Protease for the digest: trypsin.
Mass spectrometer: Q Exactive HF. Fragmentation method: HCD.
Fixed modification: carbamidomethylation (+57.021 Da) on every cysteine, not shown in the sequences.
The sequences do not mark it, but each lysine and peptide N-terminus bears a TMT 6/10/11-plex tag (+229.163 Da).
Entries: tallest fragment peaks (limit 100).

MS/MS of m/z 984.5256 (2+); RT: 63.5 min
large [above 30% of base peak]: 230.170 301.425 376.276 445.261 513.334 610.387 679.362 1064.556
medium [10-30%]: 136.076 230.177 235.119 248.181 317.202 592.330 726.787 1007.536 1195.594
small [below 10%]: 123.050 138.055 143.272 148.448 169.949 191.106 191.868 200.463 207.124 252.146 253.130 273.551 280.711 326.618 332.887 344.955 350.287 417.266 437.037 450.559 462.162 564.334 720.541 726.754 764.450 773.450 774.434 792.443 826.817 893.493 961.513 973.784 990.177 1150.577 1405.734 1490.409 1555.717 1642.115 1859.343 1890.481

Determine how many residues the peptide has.
Residues: 13.

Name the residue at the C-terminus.
K, that is, lysine.

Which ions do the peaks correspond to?
136.08 -> imm Y, 207.12 -> PH-CO internal, 230.17 -> whole tag, 235.12 -> PH internal, 317.20 -> b1, 376.28 -> y1, 417.27 -> a2, 445.26 -> b2, 513.33 -> y2, 564.33 -> a3, 592.33 -> b3, 610.39 -> y3, 679.36 -> b4, 764.45 -> a5, 773.45 -> y4, 774.43 -> b5-H2O, 792.44 -> b5, 893.49 -> b6, 961.51 -> y6, 1007.54 -> b7, 1064.56 -> b8, 1195.59 -> b9

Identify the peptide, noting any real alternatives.
1. SQFSLTNGMYPHK: 99%

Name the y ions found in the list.
y1, y2, y3, y4 and y6.